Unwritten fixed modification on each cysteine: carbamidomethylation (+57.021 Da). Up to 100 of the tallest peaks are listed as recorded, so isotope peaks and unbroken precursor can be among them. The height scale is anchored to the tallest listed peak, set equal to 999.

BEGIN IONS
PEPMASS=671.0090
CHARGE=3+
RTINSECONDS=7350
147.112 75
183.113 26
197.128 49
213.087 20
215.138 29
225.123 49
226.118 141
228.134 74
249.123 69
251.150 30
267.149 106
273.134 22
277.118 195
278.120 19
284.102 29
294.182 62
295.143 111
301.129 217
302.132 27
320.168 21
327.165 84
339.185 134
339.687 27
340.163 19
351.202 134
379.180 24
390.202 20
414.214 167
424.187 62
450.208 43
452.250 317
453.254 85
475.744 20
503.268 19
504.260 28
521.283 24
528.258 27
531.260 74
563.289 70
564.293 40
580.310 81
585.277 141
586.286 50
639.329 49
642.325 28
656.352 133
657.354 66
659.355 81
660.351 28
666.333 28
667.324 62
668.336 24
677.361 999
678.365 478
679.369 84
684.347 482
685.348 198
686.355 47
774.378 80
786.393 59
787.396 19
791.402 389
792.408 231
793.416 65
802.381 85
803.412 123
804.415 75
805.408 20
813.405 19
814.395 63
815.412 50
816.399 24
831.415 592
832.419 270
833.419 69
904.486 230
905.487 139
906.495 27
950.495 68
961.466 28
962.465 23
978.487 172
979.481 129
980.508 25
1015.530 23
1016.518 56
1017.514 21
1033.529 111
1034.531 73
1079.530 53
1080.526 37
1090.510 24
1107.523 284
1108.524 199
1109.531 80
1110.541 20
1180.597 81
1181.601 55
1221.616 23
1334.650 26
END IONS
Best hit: YHLNGVFFELNPQTGFK 99%
Modified residues: none; Bonds covered: 15 of 16; Protein: Beta sliding clamp (dnaN, Q6MRS0); Location: 152-168; Species: Bdellovibrio bacteriovorus; Neutral mass: 2010.005 Da; Residues whose order the peaks leave open: Y1-H2
Ion assignments:
677.361,y6
831.415,b7
684.347,b6
678.365,y6 isotope
791.402,y7
452.250,y4
1107.523,b9
832.419,b7 isotope
792.408,y7 isotope
904.486,y8
301.129,b2
1108.524,b9 isotope
685.348,b6 isotope
277.118,int FE
978.487,b8
414.214,b3
585.277,b5
226.118,int PQ
905.487,y8 isotope
339.185,y6 2+
351.202,y3
656.352,a6
1033.529,y9
295.143,int FF
267.149,int FF-CO
453.254,y4 isotope
327.165,int PQT
679.369,y6 2nd isotope
1180.597,y10
659.355,y6-H2O
580.310,y5
774.378,y7-NH3
1109.531,b9 2nd isotope
147.112,y1
228.134,int LN
1034.531,y9 isotope
563.289,y5-NH3
249.123,int FE-CO
833.419,b7 2nd isotope
657.354,a6 isotope
793.416,y7 2nd isotope
814.395,b7-NH3
424.187,int FFE
294.182,y2
667.324,b6-NH3
1181.601,y10 isotope
1079.530,a9
586.286,b5 isotope
686.355,b6 2nd isotope
564.293,y5-NH3 isotope
1080.526,a9 isotope
251.150,int HL
666.333,b6-H2O
961.466,b8-NH3
906.495,y8 2nd isotope
302.132,b2 isotope
339.687,y6 2+ isotope
528.258,b4
1334.650,b11
1090.510,b9-NH3
962.465,b8-NH3 isotope
1015.530,y9-H2O
273.134,a2
390.202,int FEL
1110.541,b9 3rd isotope
813.405,b7-H2O
340.163,int NPQ
278.120,int FE isotope

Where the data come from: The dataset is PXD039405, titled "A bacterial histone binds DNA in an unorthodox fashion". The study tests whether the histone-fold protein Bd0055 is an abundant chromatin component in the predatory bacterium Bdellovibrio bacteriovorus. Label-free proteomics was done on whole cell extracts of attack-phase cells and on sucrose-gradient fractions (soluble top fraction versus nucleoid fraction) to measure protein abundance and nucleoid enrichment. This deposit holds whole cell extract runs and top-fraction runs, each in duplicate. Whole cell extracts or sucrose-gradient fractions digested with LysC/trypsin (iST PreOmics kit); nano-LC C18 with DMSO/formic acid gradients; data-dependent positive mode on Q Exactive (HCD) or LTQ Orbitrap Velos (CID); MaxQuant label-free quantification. Conditions of this sample: organism: Bdellovibrio bacteriovorus; material: cells; extract: whole cell extract; method: Q Exactive, HCD, 120 min gradient. Digestion enzyme: trypsin. The data were collected using HCD fragmentation.